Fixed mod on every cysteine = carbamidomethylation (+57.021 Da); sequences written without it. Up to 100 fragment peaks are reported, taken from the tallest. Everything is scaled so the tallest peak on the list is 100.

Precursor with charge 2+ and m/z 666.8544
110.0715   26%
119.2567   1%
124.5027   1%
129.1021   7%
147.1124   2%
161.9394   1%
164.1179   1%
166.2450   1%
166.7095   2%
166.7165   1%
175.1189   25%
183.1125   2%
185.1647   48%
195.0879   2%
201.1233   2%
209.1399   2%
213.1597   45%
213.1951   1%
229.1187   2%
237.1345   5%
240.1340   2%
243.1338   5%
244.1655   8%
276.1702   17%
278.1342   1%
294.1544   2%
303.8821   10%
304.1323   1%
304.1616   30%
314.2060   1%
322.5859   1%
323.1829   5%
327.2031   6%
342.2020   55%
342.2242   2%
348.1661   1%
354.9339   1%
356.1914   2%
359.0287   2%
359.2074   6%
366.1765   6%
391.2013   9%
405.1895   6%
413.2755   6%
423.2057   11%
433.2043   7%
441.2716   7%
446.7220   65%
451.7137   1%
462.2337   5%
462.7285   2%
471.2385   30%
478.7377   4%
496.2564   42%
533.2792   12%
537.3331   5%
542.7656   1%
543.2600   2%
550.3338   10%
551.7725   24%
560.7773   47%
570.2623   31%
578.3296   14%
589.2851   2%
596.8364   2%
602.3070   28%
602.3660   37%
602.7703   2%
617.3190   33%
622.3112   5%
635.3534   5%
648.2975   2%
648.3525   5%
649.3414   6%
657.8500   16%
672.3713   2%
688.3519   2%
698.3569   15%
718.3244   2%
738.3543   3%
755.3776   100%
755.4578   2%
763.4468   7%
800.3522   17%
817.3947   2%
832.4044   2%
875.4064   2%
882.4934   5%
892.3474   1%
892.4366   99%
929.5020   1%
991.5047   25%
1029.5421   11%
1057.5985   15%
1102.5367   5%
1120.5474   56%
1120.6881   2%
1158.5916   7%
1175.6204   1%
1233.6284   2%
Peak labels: {"110.0715": "imm H", "175.1189": "y1", "185.1647": "a2", "195.0879": "int(HG)", "201.1233": "int(EV-CO)", "209.1399": "int(VH-CO)", "213.1597": "b2", "229.1187": "int(EV)", "237.1345": "int(VH)", "243.1338": "int(IE)", "294.1544": "int(VHG)", "304.1616": "y2", "314.2060": "a3", "323.1829": "int(HGK)", "342.2020": "b3", "348.1661": "int(EVH-H2O)", "366.1765": "int(EVH)", "413.2755": "a4", "433.2043": "y3", "441.2716": "b4", "446.7220": "y7 2+", "496.2564": "y8 2+", "550.3338": "a5", "551.7725": "y9-H2O 2+", "560.7773": "y9 2+", "570.2623": "y4", "578.3296": "b5", "617.3190": "y10 2+", "635.3534": "b6", "657.8500": "parent-H2O 2+", "698.3569": "y5", "738.3543": "y6-NH3", "755.3776": "y6", "763.4468": "b7", "875.4064": "y7-NH3", "882.4934": "b8-H2O", "892.4366": "y7", "991.5047": "y8", "1029.5421": "b9", "1102.5367": "y9-H2O", "1120.5474": "y9", "1158.5916": "b10", "1233.6284": "y10"}
Ranking:
* VIEVHGKHEER (0.99)
Calculated mass: 1331.6946 Da
Intensity explained: 75%
Bonds covered: 10 of 10
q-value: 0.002
Protein: Alpha-crystallin B chain (CRYAB, P02511)
Precursor neutral mass: 1331.694 Da
Cleavage: one end was not made by the enzyme

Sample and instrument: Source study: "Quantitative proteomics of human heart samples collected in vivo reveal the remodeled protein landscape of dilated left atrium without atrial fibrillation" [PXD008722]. The biological source of the sample is Homo sapiens. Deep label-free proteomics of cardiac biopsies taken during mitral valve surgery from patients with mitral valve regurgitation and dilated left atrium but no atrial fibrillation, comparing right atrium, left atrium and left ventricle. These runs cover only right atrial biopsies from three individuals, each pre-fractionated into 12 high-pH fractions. The proteins had been digested by trypsin. Peptides were fragmented with HCD and the spectra were recorded on Q Exactive.